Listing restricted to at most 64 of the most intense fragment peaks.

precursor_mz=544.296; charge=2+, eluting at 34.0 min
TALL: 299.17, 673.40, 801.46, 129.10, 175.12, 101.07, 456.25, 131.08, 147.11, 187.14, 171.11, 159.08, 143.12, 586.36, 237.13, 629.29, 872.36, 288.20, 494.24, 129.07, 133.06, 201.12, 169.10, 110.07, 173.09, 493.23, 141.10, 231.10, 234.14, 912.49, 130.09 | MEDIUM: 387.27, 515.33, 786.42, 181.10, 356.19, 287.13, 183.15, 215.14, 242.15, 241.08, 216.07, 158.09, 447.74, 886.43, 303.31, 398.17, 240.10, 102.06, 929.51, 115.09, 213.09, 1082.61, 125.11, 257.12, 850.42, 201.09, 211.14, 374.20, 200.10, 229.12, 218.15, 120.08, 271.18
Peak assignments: 175.12 (y(1) +R) | 288.20 (y(2) +I) | 387.27 (y(3) +V) | 515.33 (y(4) +Q) | 586.36 (y(5) +A) | 673.40 (y(6) +S) | 801.46 (y(7) +Q) | 929.51 (y(8) +Q) | 159.08 (b(2) +SA) | 287.13 (b(3) +Q) | 158.09 (y(1)-NH3) | 271.18 (y(2)-NH3) | 912.49 (y(8)-NH3) | 456.25 (y(8)-H2O(2+)) | 398.17 (b(4)-NH3) | 131.08 (a(2)) | 299.17 (internal AQV) | 101.07 (immonium Q)
Assignment: SAQQSAQVIR [0.99]
PTMs: none; Calculated mass: 1086.5782 Da; Share of listed intensity explained: 45%; Bonds covered: 8 of 9; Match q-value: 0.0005; Precursor neutral mass: 1086.577 Da

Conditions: The protein sample was treated with trypsin for digestion. Instrument used: Q Exactive HF.